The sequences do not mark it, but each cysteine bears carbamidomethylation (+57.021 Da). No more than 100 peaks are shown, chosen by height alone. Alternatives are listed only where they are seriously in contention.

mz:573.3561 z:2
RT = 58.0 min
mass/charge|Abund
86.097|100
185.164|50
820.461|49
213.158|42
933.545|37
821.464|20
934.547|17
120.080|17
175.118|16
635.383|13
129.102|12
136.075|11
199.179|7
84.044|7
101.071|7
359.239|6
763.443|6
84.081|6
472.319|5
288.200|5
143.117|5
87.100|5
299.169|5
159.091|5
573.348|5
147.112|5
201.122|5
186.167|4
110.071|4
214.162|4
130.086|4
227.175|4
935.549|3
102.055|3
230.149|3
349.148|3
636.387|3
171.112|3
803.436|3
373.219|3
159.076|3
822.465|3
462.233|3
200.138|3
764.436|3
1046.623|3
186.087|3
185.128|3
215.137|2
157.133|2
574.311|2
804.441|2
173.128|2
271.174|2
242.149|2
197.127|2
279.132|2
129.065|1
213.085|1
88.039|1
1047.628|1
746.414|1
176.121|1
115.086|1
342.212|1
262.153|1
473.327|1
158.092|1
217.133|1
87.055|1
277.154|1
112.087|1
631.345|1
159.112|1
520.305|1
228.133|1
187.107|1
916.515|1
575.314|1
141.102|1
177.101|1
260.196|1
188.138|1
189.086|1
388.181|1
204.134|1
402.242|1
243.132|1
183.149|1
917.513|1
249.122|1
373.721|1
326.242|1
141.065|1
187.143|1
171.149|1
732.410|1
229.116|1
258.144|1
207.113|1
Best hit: VLIGQYLALR (0.99)
Modifications: none; Theoretical neutral mass: 1144.6968 Da; Precursor error: +0.7 ppm; Explained intensity: 81%; Protein: Protein-serine/threonine kinase (PHATRDRAFT_50961, B7G0X2); Location: 144-153; Species: Phaeodactylum tricornutum; Precursor neutral mass: 1144.698 Da; Order taken from the database: none
Annotation:
84.044 Imm-Q-17
86.097 Imm-L/I
87.100 Imm-L/I isotope
101.071 Imm-Q
112.087 Imm-R-17
136.075 Imm-Y
143.117 IG-28 internal
157.133 LA-28 internal
158.092 y1-17
171.112 IG internal
175.118 y1
176.121 y1 isotope
185.128 LA internal
185.164 a2
186.087 GQ internal
186.167 a2 isotope
199.179 LI-28 internal
213.158 b2
214.162 b2 isotope
227.175 LI internal
271.174 y2-17
277.154 YL internal
288.200 y2
299.169 IGQ internal
326.242 b3
342.212 y3-17
349.148 GQY internal
359.239 y3
462.233 IGQY internal
472.319 y4
473.327 y4 isotope
573.348 prec^2
635.383 y5
636.387 y5 isotope
746.414 y6-17
763.443 y6
803.436 y7-17
804.441 y7-17 isotope
820.461 y7
821.464 y7 isotope
822.465 y7 2nd isotope
916.515 y8-17
917.513 y8-17 isotope
933.545 y8
934.547 y8 isotope
935.549 y8 2nd isotope
1046.623 y9
1047.628 y9 isotope

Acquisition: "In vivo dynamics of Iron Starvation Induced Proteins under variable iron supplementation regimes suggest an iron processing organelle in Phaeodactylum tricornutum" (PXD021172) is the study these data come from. Biological source: Phaeodactylum tricornutum. Experimental condition: material: cells. Peptides were produced with trypsin as the protease. Spectra were acquired on Q Exactive Plus.